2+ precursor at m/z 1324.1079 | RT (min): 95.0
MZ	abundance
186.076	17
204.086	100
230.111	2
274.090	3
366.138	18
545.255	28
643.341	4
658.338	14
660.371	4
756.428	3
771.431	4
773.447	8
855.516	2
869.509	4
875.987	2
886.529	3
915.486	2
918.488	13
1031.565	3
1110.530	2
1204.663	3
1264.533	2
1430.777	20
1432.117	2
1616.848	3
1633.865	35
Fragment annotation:
m/z 545.255: y5
m/z 658.338: y6 +L
m/z 771.431: y7 +I
m/z 918.488: y8 +F
m/z 1031.565: y9 +I
m/z 660.371: b6
m/z 773.447: b7 +I
m/z 886.529: b8 +L
m/z 643.341: b6-NH3
m/z 756.428: b7-NH3
m/z 869.509: b8-NH3
m/z 186.076: oxonium HexNAc-H2O
m/z 204.086: oxonium HexNAc
m/z 366.138: oxonium HexHexNAc
m/z 1430.777: Y0
m/z 1633.865: Y1
Putative peptide: N[Glycan:HexNAc2Hex5]ITAIFILPDEGK
Confidence: 90%
Formula: C112H183N17O55 | Monoisotopic mass: 2646.2045 Da | Precursor mass error: -1.2 ppm

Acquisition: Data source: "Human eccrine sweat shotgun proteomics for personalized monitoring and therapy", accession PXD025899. Organism(s): Homo sapiens. Sample conditions: run type: pooled QC. The proteins were cleaved with trypsin. Spectra were acquired by HCD fragmentation; the instrument was Q Exactive Plus.